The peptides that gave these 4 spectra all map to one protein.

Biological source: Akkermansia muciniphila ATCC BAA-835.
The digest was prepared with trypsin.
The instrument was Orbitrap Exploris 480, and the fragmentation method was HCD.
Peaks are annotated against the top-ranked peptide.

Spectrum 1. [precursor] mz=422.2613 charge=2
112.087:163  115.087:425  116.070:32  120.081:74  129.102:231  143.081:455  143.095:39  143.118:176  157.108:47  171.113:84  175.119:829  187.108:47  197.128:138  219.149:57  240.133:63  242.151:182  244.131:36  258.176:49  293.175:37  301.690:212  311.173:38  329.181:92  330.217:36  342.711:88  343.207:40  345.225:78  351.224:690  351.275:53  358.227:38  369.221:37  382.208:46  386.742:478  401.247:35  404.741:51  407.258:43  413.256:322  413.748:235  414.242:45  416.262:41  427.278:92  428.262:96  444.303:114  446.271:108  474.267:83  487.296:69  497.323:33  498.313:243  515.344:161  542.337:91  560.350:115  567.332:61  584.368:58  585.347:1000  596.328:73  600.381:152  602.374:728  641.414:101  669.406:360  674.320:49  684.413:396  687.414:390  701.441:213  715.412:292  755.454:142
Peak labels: imm R-NH3 = 112.087, a2 = 115.087, b2 = 143.081, int(AV-CO) = 143.118, y1-H2O = 157.108, int(AV) = 171.113, y1 = 175.119, int(VS) = 187.108, b3 = 242.151, y4^2 = 258.176, y5-NH3^2 = 293.175, y5^2 = 301.690, b4-H2O = 311.173, b4 = 329.181, y6-NH3^2 = 342.711, y6^2 = 351.224, b5-H2O = 382.208, y7^2 = 386.742, precursor-H2O^2 = 413.256, precursor-NH3^2 = 413.748, y3-NH3 = 427.278, int(SALR) = 428.262, y3 = 444.303, y4-NH3 = 498.313, y4 = 515.344, y5-H2O = 584.368, y5-NH3 = 585.347, y5 = 602.374, a7 = 641.414, b7 = 669.406, y6-NH3 = 684.413, y6 = 701.441, y7-NH3 = 755.454
Call: AAVSALRR
Match confidence: 99%
Probably mixed in: KDIAIQR (2+, m/z 422.26): b2 = 244.131, y3 = 416.262, y4 = 487.296, y5 = 600.381, y6 = 715.412

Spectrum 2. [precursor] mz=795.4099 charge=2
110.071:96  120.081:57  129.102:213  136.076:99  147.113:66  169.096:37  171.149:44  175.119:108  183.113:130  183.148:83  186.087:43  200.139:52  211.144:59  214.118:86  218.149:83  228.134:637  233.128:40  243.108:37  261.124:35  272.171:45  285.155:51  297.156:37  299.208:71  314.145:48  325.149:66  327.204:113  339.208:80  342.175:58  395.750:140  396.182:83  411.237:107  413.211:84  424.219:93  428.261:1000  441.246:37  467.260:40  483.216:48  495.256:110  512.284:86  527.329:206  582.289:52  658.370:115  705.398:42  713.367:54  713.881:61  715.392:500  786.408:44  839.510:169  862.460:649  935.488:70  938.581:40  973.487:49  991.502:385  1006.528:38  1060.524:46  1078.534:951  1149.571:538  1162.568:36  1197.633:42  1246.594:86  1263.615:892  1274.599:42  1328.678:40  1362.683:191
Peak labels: imm F = 120.081, y1 = 175.119, int(NA) = 186.087, a3 = 200.139, int(VN) = 214.118, b3 = 228.134, int(VNA) = 285.155, a4 = 299.208, b4 = 327.204, y4-NH3 = 411.237, b5-NH3 = 424.219, y4 = 428.261, b5 = 441.246, b6-NH3 = 495.256, b6 = 512.284, y5 = 527.329, b7-NH3 = 582.289, y6 = 658.370, y7 = 715.392, precursor-H2O^2 = 786.408, y8 = 862.460, y9-H2O = 973.487, y9 = 991.502, y10-H2O = 1060.524, y10 = 1078.534, y11 = 1149.571, y12-NH3 = 1246.594, y12 = 1263.615, y13 = 1362.683
Call: GAVVNASEFGMVPGVR
Match confidence: 99%

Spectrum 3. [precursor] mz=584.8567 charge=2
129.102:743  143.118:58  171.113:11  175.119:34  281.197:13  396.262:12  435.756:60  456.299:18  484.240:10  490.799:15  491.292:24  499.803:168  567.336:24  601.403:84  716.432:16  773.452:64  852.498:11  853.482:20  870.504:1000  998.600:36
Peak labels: a2 = 143.118, b2 = 171.113, y1 = 175.119, b3-H2O = 281.197, b4 = 396.262, y8^2 = 435.756, int(PGDTL) = 484.240, y9-H2O^2 = 490.799, y9-NH3^2 = 491.292, y9^2 = 499.803, y5 = 601.403, y6 = 716.432, y7 = 773.452, y8-H2O = 852.498, y8-NH3 = 853.482, y8 = 870.504, y9 = 998.600
Call: GIKPGDTLVLR
Match confidence: 99%

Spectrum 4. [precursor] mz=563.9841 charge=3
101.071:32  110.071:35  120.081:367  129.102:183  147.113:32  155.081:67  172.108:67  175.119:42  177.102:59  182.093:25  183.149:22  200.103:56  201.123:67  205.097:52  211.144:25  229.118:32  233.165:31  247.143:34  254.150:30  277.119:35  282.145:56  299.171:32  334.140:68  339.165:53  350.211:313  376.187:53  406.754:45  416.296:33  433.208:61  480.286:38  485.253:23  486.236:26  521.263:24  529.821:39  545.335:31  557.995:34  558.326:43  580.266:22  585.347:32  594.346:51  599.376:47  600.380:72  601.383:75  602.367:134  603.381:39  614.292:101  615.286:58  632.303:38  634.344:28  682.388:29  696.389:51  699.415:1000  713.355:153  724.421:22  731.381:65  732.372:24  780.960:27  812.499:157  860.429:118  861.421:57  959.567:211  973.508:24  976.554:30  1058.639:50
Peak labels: a1 = 101.071, imm F = 120.081, int(PG) = 155.081, a2 = 172.108, y1 = 175.119, int(GF-CO) = 177.102, b2-H2O = 182.093, int(LP-CO) = 183.149, b2 = 200.103, int(EV-CO) = 201.123, int(GF) = 205.097, int(LP) = 211.144, int(EV) = 229.118, int(VF) = 247.143, int(FE) = 277.119, b3-NH3 = 282.145, b3 = 299.171, int(GFE) = 334.140, b4-NH3 = 339.165, y6^2 = 350.211, int(FEV) = 376.187, y7^2 = 406.754, y3 = 416.296, int(VGFE) = 433.208, y8^2 = 480.286, b5-H2O = 485.253, b5-NH3 = 486.236, y9^2 = 529.821, y4 = 545.335, y10^2 = 594.346, y5 = 602.367, b6-H2O = 614.292, b6 = 632.303, y6-NH3 = 682.388, y12^2 = 696.389, y6 = 699.415, b7-H2O = 713.355, y7 = 812.499, b8-H2O = 860.429, b8-NH3 = 861.421, y8 = 959.567, b9-H2O = 973.508, y9 = 1058.639
Call: QAVGFEVFLPGEKIR
Match confidence: 99%

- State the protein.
  Alpha-1,3-galactosidase B (glaB, B2UNU8).

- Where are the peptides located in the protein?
  GAVVNASEFGMVPGVR (216-231), AAVSALRR (240-247), GIKPGDTLVLR (421-431), QAVGFEVFLPGEKIR (545-559).

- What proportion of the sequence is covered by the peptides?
  A total of 50 of 794 residues (6%).